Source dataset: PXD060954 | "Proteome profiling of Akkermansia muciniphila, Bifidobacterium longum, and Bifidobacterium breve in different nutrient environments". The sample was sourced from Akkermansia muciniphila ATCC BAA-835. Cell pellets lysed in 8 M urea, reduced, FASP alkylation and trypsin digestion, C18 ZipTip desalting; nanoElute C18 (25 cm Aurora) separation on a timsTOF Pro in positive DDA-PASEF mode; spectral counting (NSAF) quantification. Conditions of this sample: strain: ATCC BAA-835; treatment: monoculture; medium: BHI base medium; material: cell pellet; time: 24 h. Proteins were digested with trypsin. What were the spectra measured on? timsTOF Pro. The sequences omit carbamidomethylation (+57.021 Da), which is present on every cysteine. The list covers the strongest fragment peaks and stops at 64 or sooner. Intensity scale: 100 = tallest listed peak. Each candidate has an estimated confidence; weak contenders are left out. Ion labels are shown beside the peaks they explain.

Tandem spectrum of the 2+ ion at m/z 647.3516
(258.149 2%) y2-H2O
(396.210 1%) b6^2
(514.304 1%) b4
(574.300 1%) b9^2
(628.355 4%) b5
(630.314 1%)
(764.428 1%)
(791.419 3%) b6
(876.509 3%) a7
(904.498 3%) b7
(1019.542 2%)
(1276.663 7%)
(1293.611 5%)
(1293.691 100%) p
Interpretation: RFPLNYLNEK
P(correct): 90%
Modified residues: none; Elemental formula: C60H92N16O16; Monoisotopic mass: 1292.6877 Da; Cleavages seen: 5 of 9; Source protein: Lipoprotein signal peptidase (lspA, B2UM85); Taxon: Akkermansia muciniphila